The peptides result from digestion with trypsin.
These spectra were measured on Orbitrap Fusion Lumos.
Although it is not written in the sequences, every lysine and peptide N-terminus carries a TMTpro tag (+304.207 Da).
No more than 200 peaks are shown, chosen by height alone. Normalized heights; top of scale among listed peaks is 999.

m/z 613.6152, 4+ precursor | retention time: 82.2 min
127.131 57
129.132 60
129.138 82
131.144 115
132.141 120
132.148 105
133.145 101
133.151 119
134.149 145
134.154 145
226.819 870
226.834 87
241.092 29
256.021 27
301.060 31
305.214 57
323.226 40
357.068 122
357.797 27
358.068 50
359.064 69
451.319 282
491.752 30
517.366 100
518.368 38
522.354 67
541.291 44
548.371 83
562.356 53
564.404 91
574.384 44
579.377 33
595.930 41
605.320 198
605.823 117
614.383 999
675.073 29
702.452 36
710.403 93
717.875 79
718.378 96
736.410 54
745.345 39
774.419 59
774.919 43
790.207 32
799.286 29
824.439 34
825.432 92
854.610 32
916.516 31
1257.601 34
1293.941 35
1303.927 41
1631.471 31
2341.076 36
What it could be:
1) RFNMEVQPQLVLLQK (confidence 0.99)
Modified residues: only the fixed ones | Error: -0.5 ppm | Backbone bonds with an ion: 6 of 14 | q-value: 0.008 | Residues whose order the peaks leave open: R1-V6, P8-Q9, V11-L13
Identified fragments:
y1+: 451.32
b7++: 605.32
reporter ion: 134.15
reporter ion: 134.15
reporter ion: 132.14
reporter ion: 133.15
b7++ 13C: 605.82
reporter ion: 131.14
reporter ion: 132.15
reporter ion: 133.15
b9++ 13C: 718.38
reporter ion: 129.14
b9++: 717.88
reporter ion: 129.13
b10++: 774.42
reporter ion: 127.13
intact tag: 305.21
y2-NH3+: 562.36
b6++: 541.29
b10++ 13C: 774.92
y2+: 579.38